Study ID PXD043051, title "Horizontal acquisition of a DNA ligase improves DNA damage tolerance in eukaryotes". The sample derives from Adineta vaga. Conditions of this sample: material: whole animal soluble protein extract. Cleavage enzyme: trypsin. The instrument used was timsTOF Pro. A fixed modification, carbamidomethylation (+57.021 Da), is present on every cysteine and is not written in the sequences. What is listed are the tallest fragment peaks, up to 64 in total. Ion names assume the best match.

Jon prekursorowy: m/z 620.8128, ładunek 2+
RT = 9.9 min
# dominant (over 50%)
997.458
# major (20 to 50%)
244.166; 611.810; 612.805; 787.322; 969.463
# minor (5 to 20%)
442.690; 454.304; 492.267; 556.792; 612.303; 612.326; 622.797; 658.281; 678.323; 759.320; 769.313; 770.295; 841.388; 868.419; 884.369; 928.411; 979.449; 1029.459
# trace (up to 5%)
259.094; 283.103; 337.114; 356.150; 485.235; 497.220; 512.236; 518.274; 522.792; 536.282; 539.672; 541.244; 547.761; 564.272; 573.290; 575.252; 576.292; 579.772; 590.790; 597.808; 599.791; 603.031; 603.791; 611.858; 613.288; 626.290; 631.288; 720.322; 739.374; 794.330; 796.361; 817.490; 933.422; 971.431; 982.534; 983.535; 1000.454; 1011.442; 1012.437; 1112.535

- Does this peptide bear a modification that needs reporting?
  No modification to report.

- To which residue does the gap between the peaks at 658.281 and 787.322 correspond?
  The spacing comes out at 129.041. That corresponds to glutamate (E), residue mass 129.043.

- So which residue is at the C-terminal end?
  It is lysine (K).

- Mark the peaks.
  244.166 (y2) | 454.304 (y4) | 982.534 (y9) | 259.094 (b2) | 658.281 (b6) | 787.322 (b7) | 884.369 (b8) | 442.690 (b8(2+)) | 997.458 (b9) | 547.761 (b10(2+)) | 769.313 (b7-H2O) | 770.295 (b7-NH3) | 979.449 (b9-H2O) | 969.463 (a9) | 611.810 (p-H2O(2+)) | 612.303 (p-NH3(2+))

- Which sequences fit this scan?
  EEGGREEPIPK, probability 99%

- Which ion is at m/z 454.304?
  Ion y4 is the peak at m/z 454.304: the last 4 residues (PIPK), charge 1+.

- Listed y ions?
  y2, y4 and y9.